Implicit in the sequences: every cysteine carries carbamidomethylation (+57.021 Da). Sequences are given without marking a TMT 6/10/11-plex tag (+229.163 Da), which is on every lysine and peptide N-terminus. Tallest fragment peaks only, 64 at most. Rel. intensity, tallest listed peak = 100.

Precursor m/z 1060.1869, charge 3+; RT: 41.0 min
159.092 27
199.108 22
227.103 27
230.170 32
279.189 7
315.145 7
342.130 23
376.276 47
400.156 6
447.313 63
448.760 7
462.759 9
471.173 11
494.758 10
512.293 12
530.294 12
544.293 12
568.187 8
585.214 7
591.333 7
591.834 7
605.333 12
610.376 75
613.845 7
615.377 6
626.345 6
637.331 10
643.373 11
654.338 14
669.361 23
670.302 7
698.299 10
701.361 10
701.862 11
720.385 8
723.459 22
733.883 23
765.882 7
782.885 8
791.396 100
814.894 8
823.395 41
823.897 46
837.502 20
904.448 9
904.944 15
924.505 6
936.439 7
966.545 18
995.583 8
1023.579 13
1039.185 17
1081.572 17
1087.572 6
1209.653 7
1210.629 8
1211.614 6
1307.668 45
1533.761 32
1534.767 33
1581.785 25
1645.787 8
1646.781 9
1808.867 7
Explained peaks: [(376.276, "y(1)"), (447.313, "y(2)"), (610.376, "y(3)"), (723.459, "y(4)"), (837.502, "y(5)"), (966.545, "y(6)"), (1081.572, "y(7)"), (1307.668, "y(9)"), (654.338, "y(9)²⁺"), (1533.761, "y(11)"), (643.373, "b(3)"), (494.758, "b(6)²⁺"), (1087.572, "b(7)"), (544.293, "b(7)²⁺"), (637.331, "b(8)²⁺"), (701.361, "b(9)²⁺"), (765.882, "b(10)²⁺"), (1645.787, "b(11)"), (823.395, "b(11)²⁺"), (936.439, "b(13)²⁺"), (626.345, "b(3)-NH3"), (924.505, "b(6)-CH4SO"), (1023.579, "b(7)-CH4SO"), (1209.653, "b(8)-CH4SO"), (1581.785, "b(11)-CH4SO"), (615.377, "a(3)"), (199.108, "int(PT)"), (227.103, "int(EP)"), (315.145, "int(WQ)"), (342.130, "int(EDP)"), (471.173, "int(EDPE)"), (585.214, "int(PEDEN)"), (698.299, "int(PEDENL)"), (159.092, "imm W"), (230.170, "intact tag"), (701.862, "b(9)²⁺ 13C"), (823.897, "b(11)²⁺ 13C"), (1534.767, "y(11) 13C"), (1646.781, "b(11) 13C")]
Proposed sequence: QREPTM(ox)VWQEDPEPEDENLYAK
Match confidence: near certain
PTMs: oxidation on M6 | Precursor error: +1.8 ppm | Matched intensity: 70% | Bonds covered: 15 of 21 | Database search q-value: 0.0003 | Source protein: NADH dehydrogenase [ubiquinone] 1 beta subcomplex subunit 11, mitochondrial (Ndufb11, A6JZT7) | Order not fixed by the main ion series: Q1-E3, P4-M6, P12-E13, P14-E15

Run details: The sample material stems from Rattus norvegicus. Digestion protease: trypsin. Recorded with HCD fragmentation (instrument: Q Exactive).